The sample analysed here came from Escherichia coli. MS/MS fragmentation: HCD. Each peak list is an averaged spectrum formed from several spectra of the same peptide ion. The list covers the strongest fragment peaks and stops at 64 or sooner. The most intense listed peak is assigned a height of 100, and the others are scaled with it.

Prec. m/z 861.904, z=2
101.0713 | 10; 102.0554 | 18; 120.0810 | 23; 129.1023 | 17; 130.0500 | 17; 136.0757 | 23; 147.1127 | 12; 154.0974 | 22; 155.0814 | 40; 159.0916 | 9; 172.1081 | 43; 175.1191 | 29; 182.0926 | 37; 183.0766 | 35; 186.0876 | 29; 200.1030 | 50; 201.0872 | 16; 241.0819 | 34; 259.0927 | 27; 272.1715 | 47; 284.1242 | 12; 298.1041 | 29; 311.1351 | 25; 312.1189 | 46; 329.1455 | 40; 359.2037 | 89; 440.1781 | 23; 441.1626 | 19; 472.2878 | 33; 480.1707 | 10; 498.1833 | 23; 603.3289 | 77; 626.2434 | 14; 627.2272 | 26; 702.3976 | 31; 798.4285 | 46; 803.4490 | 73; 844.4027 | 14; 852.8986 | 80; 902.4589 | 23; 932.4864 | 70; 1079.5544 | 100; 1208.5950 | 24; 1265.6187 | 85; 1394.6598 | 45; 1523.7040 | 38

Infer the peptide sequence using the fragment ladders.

Precursor (2+) at m/z 861.904: neutral mass 1721.793 Da.

The y series goes from the C-terminus, and its starting value is water plus a proton (19.018):
y1 175.1191: +156.1013 = R
y2 272.1715: +97.0524 = P
y3 359.2037: +87.0322 = S
y4 472.2878: +113.0841 = L/I
y5 603.3289: +131.0411 = M
y6 702.3976: +99.0687 = V
y7 803.4490: +101.0514 = T
y8 932.4864: +129.0374 = E
y9 1079.5544: +147.0680 = F
y10 1208.5950: +129.0406 = E
y11 1265.6187: +57.0237 = G
y12 1394.6598: +129.0411 = E
y13 1523.7040: +129.0442 = E
What remains between the final y ion and the whole peptide (MH+)? 199.10 = a mass that would fit A + Q

b series from the N-terminal end, starting value H+ (1.007):
b2 200.1030: +199.0957 = a mass that would fit A + Q
b3 329.1455: +129.0425 = E

Putting the steps together: [gap 199.0957]EEGEFETVMLSPR. This is not a full sequence. Read L as L or I.

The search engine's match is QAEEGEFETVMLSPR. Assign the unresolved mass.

199.0957: QA, 199.096 by calculation
Peptide mass: 1721.793 Da (calculated).

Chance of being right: 99%
Interpreted peaks: 175.12: y1 | 272.17: y2 | 359.20: y3 | 472.29: y4 | 603.33: y5 | 702.40: y6 | 803.45: y7 | 932.49: y8 | 1079.55: y9 | 1208.60: y10 | 1265.62: y11 | 1394.66: y12 | 1523.70: y13 | 200.10: b2 | 329.15: b3 | 182.09: b2-H2O | 183.08: b2-NH3 | 311.14: b3-H2O | 312.12: b3-NH3 | 440.18: b4-H2O | 441.16: b4-NH3 | 498.18: b5-NH3 | 626.24: b6-H2O | 627.23: b6-NH3 | 101.07: a1 | 172.11: a2 | 852.90: precursor-H2O²⁺ | 201.09: int AE | 241.08: int EE-H2O | 259.09: int EE | 102.06: imm E | 120.08: imm F